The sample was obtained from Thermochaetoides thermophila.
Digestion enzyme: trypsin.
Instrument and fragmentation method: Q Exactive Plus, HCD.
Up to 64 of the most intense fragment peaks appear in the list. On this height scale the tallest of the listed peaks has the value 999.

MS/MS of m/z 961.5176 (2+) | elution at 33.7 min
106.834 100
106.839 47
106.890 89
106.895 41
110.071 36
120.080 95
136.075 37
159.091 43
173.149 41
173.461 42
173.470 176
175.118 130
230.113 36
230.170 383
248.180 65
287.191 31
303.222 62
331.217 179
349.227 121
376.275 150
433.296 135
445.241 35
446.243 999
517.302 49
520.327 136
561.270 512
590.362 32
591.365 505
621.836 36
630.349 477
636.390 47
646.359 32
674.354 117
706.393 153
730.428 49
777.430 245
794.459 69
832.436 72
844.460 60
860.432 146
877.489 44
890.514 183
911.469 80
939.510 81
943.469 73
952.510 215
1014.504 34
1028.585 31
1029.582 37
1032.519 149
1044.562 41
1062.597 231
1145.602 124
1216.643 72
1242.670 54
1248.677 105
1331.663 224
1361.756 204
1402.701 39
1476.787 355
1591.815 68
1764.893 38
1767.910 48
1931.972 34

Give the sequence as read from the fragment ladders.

Precursor: m/z 961.5176; charge: 2+; neutral mass: 1921.021 Da.

y ions: C-terminus first, starting mass water plus a proton (19.018):
y1 376.275: +357.257 = K(+229.16)
y2 433.296: +57.021 = G
y3 520.327: +87.031 = S
y4 591.365: +71.038 = A
y5 706.393: +115.028 = D
y6 777.430: +71.037 = A
y7 890.514: +113.084 = L/I
y9 1062.597: +172.083 = a gap that fits A + T (order open)
y10 1248.677: +186.080 = W
y11 1361.756: +113.079 = L/I
y12 1476.787: +115.031 = D
y13 1591.815: +115.028 = tentatively D
Last y -> MH+ (whole peptide): 330.21 = T with the terminal +229.16

b series, N-terminal residue first, counted from a proton (1.007):
b1 331.217: +330.210 = T with the terminal +229.16
b2 446.243: +115.026 = tentatively D
b3 561.270: +115.027 = D
b4 674.354: +113.084 = L/I
b5 860.432: +186.078 = W
b7 1032.519: +172.087 = a gap that fits A + T (order open)
b8 1145.602: +113.083 = L/I
b9 1216.643: +71.041 = A
b10 1331.663: +115.020 = D
b11 1402.701: +71.038 = A
Going from the last b ion to the whole peptide (MH+ minus water): 501.32 = a gap that this step does not resolve

That gives [TMT6plex]-T(115.026 Da)DLW(172.087 Da)LADASGK[TMT6plex]; these steps do not settle the rest. Each L may be isoleucine.

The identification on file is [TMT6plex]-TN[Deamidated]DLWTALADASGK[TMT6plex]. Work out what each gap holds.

115.026 Da is N[Deamidated], whose residues add up to 115.027.
172.087 Da is TA, whose residues add up to 172.085.
The peptide's calculated mass is 1921.020 Da.

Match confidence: 99%
Interpreted peaks: 446.243 b_2; 561.270 b_3; 591.365 y_4; 230.170 cleaved tag; 1476.787 y_12; 777.430 y_6; 1062.597 y_9; 1331.663 b_10; 952.510 precursor-H2O^2+; 1361.756 y_11; 890.514 y_7; 331.217 b_1; 706.393 y_5; 376.275 y_1; 1032.519 b_7; 860.432 b_5; 520.327 y_3; 433.296 y_2; 1145.602 b_8; 674.354 b_4; 1248.677 y_10; 943.469 b_6-H2O; 1216.643 b_9; 832.436 a_5; 1591.815 y_13; 303.222 a_1; 159.091 imm W; 1402.701 b_11; 1014.504 b_7-H2O; 646.359 a_4